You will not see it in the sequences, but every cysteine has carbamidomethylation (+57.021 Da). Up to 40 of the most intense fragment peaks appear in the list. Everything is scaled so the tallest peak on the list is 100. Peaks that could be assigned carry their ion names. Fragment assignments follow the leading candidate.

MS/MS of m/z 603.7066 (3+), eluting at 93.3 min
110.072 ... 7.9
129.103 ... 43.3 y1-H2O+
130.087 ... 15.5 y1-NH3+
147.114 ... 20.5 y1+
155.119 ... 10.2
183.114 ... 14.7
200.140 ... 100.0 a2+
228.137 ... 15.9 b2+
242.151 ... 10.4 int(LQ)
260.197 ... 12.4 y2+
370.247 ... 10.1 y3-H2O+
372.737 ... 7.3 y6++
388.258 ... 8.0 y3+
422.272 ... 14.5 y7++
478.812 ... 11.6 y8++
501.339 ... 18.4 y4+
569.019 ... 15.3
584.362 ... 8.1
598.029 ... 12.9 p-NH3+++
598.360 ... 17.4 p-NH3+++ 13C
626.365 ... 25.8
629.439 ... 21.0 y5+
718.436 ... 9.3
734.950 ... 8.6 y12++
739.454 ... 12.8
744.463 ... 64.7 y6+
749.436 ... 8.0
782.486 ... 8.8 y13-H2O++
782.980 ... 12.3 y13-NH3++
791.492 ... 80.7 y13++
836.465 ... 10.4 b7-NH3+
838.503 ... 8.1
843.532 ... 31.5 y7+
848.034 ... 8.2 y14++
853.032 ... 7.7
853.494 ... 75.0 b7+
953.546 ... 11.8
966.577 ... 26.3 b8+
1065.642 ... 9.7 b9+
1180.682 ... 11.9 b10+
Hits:
1. NLLRLQDLVDKLQLK (50%)
2. NILRLQDLVDKLQLK (50%)
The sequence fits with Ile and with Leu.

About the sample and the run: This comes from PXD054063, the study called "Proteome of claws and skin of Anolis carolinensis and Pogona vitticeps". Organisms in this study: Anolis carolinensis and Pogona vitticeps. Recorded for this sample: material: back skin. Enzyme: trypsin. Instrument = Orbitrap Exploris 480; fragmentation = HCD.